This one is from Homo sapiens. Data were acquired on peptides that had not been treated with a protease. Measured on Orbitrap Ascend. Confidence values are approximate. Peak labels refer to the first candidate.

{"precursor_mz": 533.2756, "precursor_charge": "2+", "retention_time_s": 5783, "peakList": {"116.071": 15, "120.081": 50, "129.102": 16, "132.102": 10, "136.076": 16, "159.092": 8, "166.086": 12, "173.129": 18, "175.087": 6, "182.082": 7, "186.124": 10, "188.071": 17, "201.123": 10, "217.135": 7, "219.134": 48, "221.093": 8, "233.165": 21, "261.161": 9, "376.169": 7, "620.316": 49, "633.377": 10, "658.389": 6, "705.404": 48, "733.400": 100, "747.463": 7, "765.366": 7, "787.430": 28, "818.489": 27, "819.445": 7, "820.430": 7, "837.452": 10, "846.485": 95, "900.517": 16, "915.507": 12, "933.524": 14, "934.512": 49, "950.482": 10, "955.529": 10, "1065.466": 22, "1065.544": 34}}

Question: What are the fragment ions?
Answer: 116.071 [y1] | 837.452 [y7] | 934.512 [y8] | 376.169 [b3] | 765.366 [b6] | 950.482 [b8] | 819.445 [y7-H2O] | 820.430 [y7-NH3] | 1065.544 [precursor] | 120.081 [immonium F]

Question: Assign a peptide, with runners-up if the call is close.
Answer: MPFFLEGKP (prob. 0.99)

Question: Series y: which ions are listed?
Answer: y1, y7 and y8.

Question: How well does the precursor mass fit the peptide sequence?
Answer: The computed m/z is 533.2755; the error is therefore +0.1 ppm.

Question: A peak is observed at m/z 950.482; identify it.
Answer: You are looking at b8 at m/z 950.482, which corresponds to the first 8 residues (MPFFLEGK), charge 1+.

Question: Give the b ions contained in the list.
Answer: b3, b6 and b8.